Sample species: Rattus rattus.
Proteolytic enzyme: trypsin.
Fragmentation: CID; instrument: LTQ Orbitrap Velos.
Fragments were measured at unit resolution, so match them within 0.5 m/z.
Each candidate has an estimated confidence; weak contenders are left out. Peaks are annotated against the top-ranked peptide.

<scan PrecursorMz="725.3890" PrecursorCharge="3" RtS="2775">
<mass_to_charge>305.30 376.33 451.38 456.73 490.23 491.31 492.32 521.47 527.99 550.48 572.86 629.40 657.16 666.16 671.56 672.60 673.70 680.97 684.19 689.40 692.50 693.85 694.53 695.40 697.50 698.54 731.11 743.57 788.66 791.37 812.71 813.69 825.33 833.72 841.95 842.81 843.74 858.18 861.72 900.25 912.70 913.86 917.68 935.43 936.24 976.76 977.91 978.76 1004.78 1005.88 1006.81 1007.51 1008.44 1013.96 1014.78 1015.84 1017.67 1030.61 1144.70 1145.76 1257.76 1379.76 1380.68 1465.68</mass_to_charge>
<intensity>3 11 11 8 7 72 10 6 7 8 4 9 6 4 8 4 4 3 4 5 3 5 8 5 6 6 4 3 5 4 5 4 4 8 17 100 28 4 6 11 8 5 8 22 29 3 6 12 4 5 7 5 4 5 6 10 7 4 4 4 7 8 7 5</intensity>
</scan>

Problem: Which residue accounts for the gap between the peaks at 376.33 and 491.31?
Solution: A gap of 114.98 fits aspartate (D), residue mass 115.03.

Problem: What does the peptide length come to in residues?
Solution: The peptide is 14 residues long.

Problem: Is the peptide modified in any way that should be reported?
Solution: Yes. To be listed: an iTRAQ 8-plex tag on the N-terminus and an iTRAQ 8-plex tag on K12.

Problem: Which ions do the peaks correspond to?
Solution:
- 376.33: b1
- 491.31: b2
- 492.32: b2 13C
- 521.47: y6(2+)
- 629.40: y8(2+)
- 671.56: b4-H2O
- 672.60: b4-H2O 13C
- 689.40: b4
- 694.53: y3
- 695.40: y3 13C
- 743.57: y10(2+)
- 788.66: b5
- 842.81: y12(2+)
- 900.25: y13(2+)
- 912.70: y5
- 913.86: y5 13C
- 917.68: b6
- 1004.78: b7
- 1257.76: y8

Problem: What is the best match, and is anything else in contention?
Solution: [+304.2054]-ADPTVESEEAFK[+304.2054]SR
Reliability: 0.99
Next best: none

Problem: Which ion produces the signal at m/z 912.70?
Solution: The ion y5 gives the peak at m/z 912.70; it corresponds to the last 5 residues (AFKSR), charge 1+.

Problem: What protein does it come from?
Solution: Mortality factor 4-like protein 2 (Morf4l2, Q6QI89, Rattus norvegicus), residues 105 to 118.